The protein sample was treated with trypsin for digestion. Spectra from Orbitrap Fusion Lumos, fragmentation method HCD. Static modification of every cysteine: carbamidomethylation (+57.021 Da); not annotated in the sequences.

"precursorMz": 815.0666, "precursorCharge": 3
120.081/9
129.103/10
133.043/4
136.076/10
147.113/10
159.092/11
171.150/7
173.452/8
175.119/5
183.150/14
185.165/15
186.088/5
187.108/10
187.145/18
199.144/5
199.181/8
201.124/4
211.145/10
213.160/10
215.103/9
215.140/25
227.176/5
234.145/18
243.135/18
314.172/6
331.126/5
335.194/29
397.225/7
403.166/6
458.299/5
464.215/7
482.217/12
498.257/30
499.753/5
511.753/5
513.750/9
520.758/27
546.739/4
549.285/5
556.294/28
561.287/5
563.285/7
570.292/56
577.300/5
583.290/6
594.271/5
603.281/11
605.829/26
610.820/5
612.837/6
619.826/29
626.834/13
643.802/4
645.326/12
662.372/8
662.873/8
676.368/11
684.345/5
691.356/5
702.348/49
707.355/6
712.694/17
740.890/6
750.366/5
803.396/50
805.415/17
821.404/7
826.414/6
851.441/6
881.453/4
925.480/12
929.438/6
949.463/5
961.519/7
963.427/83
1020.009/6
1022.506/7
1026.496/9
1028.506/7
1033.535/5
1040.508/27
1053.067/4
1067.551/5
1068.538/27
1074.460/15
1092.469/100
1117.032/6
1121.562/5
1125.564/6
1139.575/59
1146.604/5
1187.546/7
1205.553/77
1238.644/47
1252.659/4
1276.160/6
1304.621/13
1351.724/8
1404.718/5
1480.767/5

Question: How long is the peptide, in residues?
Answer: 21 residues long.

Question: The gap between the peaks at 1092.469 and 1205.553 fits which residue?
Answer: The gap is 113.084, which matches leucine or isoleucine (L/I), residue mass 113.084.

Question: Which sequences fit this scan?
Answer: LPWGEKDVDVVLECTGFYTSK (near certain)

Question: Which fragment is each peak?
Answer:
immonium F 120.081
y1-18 129.103
immonium C(cam) 133.043
immonium Y 136.076
y1 147.113
int(VV-28) 171.150
a2 183.150
int(VL-28) 185.165
int(DV-28) 187.108
int(VV) 199.144
b2 211.145
int(VL) 213.160
int(DV) 215.103
int(LE-28) 215.140
y2 234.145
int(LE) 243.135
int(VDV) 314.172
y3 335.194
b3 397.225
int(LEC) 403.166
y8^2 482.217
y4 498.257
b9-18^2 511.753
b9^2 520.758
y9^2 546.739
b10-18^2 561.287
b10^2 570.292
b5 583.290
y10-18^2 594.271
y10^2 603.281
b11-18^2 610.820
b11^2 619.826
y5 645.326
b12^2 676.368
y6 702.348
b13^2 740.890
y7 803.396
b7 826.414
b8 925.480
y8 963.427
b9-18 1022.506
b9 1040.508
y9-18 1074.460
y9 1092.469
y19^2 1117.032
b10-18 1121.562
b10 1139.575
y10-18 1187.546
y10 1205.553
b11 1238.644
y11 1304.621
b12 1351.724
b13 1480.767

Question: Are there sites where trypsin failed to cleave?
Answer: 1 (after K6).

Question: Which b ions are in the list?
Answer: b2, b3, b5, b7, b8, b9, b10, b11, b12 and b13.